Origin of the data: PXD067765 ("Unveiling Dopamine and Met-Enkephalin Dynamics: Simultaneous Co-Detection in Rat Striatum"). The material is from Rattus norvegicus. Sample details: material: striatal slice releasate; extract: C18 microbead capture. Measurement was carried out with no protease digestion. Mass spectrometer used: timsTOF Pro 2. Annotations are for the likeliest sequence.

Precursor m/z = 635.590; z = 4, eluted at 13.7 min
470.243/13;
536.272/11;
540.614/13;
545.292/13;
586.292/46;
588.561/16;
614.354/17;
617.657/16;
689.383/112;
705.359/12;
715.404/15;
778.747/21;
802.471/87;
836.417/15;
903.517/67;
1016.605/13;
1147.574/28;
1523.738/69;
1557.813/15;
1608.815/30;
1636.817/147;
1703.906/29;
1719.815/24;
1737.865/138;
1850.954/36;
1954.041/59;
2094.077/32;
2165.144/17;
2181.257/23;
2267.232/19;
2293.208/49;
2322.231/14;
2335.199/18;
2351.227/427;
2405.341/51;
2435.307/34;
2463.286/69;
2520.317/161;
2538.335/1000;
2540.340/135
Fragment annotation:
* 689.383 = y7
* 802.471 = y8
* 903.517 = y9
* 1016.605 = y10
* 1703.906 = y16
* 1954.041 = y18
* 586.292 = b5
* 836.417 = b7
* 470.243 = b12 3+
* 1523.738 = b13
* 1636.817 = b14
* 1737.865 = b15
* 1850.954 = b16
* 617.657 = b16 3+
* 2094.077 = b18
* 2351.227 = b21
* 1608.815 = a14
ID: GEKRDLHSKNKDDLTLSRSLGLG - 99%
Molecular formula: C106H183N35O37
Explained intensity: 43%
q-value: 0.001
Protein match: Microtubule-associated protein 2 (Map2, P15146)
Taxon: Rattus norvegicus
Precursor neutral mass: 2538.331 Da
Order taken from the database: G1-D5, L6-H7, S8-D12, S17-R18, S19-G21, L22-G23